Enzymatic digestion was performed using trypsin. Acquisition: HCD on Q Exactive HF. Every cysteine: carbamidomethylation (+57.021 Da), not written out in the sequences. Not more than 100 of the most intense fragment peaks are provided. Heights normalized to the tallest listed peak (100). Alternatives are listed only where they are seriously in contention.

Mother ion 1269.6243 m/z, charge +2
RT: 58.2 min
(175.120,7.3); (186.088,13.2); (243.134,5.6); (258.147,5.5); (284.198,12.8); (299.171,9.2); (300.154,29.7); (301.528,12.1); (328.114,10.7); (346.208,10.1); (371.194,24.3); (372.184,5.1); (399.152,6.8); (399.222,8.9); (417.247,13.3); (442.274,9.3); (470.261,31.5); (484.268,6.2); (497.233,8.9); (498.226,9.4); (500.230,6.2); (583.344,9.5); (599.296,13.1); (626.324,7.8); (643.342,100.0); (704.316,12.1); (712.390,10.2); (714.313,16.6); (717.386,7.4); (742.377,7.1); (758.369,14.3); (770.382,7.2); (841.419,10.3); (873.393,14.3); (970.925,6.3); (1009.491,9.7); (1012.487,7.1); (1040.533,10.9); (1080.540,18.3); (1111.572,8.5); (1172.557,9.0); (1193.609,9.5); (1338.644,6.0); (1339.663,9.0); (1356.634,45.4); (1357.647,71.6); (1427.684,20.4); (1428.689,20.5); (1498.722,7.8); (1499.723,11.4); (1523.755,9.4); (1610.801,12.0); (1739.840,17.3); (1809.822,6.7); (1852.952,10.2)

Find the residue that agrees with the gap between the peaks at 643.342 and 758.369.
Subtraction gives 115.027, which matches the residue mass of aspartate (D) (115.027).

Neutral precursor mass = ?
It comes to 2537.234 Da, via (m/z − 1.00728) × 2.

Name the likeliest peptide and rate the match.
ADIAVLEEQAAAPSLWDDPEAAQK
Assignment confidence: high, 99%

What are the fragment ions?
LE internal at 243.13 | y(2)-NH3 at 258.15 | IAV internal at 284.20 | b(3) at 300.15 | DDP internal at 328.11 | y(3) at 346.21 | b(4) at 371.19 | DIAV internal at 399.22 | y(4) at 417.25 | b(5) at 470.26 | PEAAQ internal at 497.23 | b(6) at 583.34 | y(6)-NH3 at 626.32 | y(6) at 643.34 | b(7) at 712.39 | PSLWDD internal at 714.31 | y(7) at 758.37 | b(8) at 841.42 | y(8) at 873.39 | b(10) at 1040.53 | b(11) at 1111.57 | y(10) at 1172.56 | y(12)-H2O at 1338.64 | y(12) at 1356.63 | y(12) isotope at 1357.65 | y(13) at 1427.68 | y(13) isotope at 1428.69 | y(14) at 1498.72 | y(14) isotope at 1499.72 | y(17)-NH3 at 1809.82

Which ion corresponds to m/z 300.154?
mz=300.154; ion=b(3); description=the first 3 residues (ADI), charge 1+